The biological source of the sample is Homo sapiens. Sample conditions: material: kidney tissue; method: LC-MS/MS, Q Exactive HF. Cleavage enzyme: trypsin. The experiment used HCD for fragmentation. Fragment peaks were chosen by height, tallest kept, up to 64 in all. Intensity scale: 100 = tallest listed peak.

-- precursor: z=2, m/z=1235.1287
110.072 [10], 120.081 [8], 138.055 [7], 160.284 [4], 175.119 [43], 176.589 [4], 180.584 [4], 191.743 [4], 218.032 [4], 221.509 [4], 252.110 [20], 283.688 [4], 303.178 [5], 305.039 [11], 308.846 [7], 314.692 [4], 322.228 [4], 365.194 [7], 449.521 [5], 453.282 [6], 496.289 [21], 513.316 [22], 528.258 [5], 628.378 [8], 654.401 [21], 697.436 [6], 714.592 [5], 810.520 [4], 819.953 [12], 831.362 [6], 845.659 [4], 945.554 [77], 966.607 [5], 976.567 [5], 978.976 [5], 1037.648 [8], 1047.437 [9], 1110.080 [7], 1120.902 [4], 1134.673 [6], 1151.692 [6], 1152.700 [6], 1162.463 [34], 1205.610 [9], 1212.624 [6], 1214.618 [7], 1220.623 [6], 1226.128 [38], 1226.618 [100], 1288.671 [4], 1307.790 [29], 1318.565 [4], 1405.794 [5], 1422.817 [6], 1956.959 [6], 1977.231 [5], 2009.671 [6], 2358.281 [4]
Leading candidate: HNLYSSESEDRNAGVILAPLQR, probability 0.99
PTMs: none
Monoisotopic mass: 2468.2408 Da
Bonds covered: 14 of 21
From protein: Nicotinamide/nicotinic acid mononucleotide adenylyltransferase 1 (NMNAT1, Q9HAN9)
Order not fixed by the main ion series: H1-N2, S5-E7, S8-E9, G14-V15, L17-A18, P19-L20
Assignments: 1226.618 is precursor-NH3++; 175.119 is y1; 1226.128 is precursor-H2O++; 1162.463 is b10; 1307.790 is y12; 513.316 is y4; 654.401 is y12++; 496.289 is y4-NH3; 252.110 is b2; 819.953 is y15++; 110.072 is Imm-H; 1047.437 is b9; 1037.648 is y10; 365.194 is b3; 1956.959 is b18; 697.436 is y6; 1152.700 is y11 13C; 831.362 is b7; 1422.817 is y13; 1151.692 is y11; 1134.673 is y11-NH3; 978.976 is b18++; 966.607 is y9; 1405.794 is y13-NH3; 303.178 is y2; 528.258 is b4; 810.520 is y7; 1318.565 is b11